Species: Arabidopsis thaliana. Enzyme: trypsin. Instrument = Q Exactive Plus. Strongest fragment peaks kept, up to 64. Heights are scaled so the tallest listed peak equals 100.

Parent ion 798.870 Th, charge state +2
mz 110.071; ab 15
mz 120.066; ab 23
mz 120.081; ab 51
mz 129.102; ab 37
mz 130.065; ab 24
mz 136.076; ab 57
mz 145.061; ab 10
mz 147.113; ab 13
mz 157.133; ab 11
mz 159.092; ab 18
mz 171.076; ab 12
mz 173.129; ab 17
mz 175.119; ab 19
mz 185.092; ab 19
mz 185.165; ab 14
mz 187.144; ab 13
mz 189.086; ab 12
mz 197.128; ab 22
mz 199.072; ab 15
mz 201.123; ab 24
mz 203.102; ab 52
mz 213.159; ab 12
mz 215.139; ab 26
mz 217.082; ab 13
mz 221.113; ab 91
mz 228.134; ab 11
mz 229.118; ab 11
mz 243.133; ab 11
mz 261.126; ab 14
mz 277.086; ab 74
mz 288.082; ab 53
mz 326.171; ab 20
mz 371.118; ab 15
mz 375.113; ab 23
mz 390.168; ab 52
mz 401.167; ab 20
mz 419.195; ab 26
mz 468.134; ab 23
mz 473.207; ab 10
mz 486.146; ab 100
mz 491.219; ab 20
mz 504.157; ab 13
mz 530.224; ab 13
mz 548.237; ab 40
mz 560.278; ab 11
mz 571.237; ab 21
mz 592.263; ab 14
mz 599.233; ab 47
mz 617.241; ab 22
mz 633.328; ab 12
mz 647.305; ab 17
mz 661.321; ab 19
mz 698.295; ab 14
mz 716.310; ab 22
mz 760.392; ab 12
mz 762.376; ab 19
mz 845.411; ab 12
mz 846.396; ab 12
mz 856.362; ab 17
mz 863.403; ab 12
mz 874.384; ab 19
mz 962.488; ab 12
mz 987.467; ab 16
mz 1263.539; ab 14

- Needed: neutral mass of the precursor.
  1595.725 Da, i.e. (m/z − 1.00728) × 2.

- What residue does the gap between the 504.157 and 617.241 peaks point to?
  The two peaks differ by 113.084; this matches leucine or isoleucine (L/I), residue mass 113.084.

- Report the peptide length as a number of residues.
  It contains 15 residues.

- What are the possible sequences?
    ESN[+0.9840]GDIVSAIM[+15.9949]ELTT [probable, 95%]

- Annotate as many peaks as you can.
  y1 = 120.07, a2 = 189.09, b2-H2O = 199.07, y2-H2O = 203.10, b2 = 217.08, y2 = 221.11, int N[+0.9840]GD = 288.08, b4-H2O = 371.12, int SN[+0.9840]GD = 375.11, int IM[+15.9949]E = 390.17, int N[+0.9840]GDI = 401.17, int SAIM[+15.9949] = 419.20, b5-H2O = 486.15, int M[+15.9949]ELT = 491.22, b5 = 504.16, y5-H2O = 592.26, b6-H2O = 599.23, b6 = 617.24, b7-H2O = 698.30, b7 = 716.31, b9-H2O = 856.36, b9 = 874.38, y9-H2O = 962.49, b10 = 987.47, b12 = 1263.54